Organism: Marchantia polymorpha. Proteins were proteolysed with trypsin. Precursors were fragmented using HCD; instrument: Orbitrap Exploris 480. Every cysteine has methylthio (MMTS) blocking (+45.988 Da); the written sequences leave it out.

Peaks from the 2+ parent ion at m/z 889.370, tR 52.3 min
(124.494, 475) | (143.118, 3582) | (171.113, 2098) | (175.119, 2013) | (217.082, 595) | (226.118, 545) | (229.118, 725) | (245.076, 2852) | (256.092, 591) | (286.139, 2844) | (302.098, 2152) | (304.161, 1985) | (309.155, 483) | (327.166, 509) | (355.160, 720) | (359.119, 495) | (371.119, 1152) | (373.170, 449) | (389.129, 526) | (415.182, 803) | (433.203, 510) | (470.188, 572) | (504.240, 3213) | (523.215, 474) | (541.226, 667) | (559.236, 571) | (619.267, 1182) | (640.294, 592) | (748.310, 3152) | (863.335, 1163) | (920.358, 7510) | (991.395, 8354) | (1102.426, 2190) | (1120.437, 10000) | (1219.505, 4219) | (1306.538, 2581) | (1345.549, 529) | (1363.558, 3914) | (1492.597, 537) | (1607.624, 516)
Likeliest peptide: GLDEGSVEAGDEDAEER
Estimated confidence: confident, 99%
PTMs: none | Elemental formula: C69H108N20O35 | Bonds covered: 15 of 16 | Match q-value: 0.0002 | Measured neutral mass: 1776.725 Da | Termini: one end was not made by the enzyme | Residues the ladder does not order: G1-L2
Explained peaks:
175.119  y1
304.161  y2
433.203  y3
504.240  y4
619.267  y5
748.310  y6
863.335  y7
920.358  y8
991.395  y9
1120.437  y10
1219.505  y11
1306.538  y12
1363.558  y13
1492.597  y14
1607.624  y15
171.113  b2
286.139  b3
415.182  b4
559.236  b6
1102.426  y10-H2O
541.226  b6-H2O
640.294  b7-H2O
143.118  a2
217.082  internal-DE-CO
229.118  internal-LD
245.076  internal-DE
302.098  internal-DEG
373.170  internal-EGSV
389.129  internal-DEGS